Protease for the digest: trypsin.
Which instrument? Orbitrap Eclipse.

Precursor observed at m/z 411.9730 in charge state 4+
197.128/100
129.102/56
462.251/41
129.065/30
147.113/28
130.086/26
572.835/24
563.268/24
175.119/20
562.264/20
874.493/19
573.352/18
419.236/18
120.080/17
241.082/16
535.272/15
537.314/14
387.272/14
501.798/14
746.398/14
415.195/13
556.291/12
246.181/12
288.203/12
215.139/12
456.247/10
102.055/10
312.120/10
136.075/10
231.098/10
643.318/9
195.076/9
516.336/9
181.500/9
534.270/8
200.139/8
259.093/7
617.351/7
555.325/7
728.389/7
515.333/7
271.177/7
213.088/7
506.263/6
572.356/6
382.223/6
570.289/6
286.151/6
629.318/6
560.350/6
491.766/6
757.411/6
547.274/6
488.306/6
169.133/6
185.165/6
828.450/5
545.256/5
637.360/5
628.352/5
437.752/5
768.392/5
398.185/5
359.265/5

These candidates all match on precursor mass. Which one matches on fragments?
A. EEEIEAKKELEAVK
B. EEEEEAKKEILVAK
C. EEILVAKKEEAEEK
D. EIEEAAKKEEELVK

It is D, EIEEAAKKEEELVK. Matched b and y fragment ions: 6 for A, 2 for B, 3 for C and 13 for D.

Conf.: 95%
Peaks accounted for:
147.113,y1+
246.181,y2+
359.265,y3+
488.306,y4+
617.351,y5+
746.398,y6+
874.493,y7+
437.752,y7++
501.798,y8++
537.314,y9++
572.835,y10++
382.223,y10+++
637.360,y11++
129.102,y1-H2O+
130.086,y1-NH3+
728.389,y6-H2O+
628.352,y11-H2O++
506.263,b9-NH3++
570.289,b10-H2O++
102.055,a1+
215.139,a2+
271.177,internal AAK
Probably mixed in: EREFPGQVLR (3+, m/z 410.89): y1+ 175.119, b2+ 286.151, y2+ 288.203, y3+ 387.272, b3+ 415.195, y4+ 515.333, b4+ 562.264, y5+ 572.356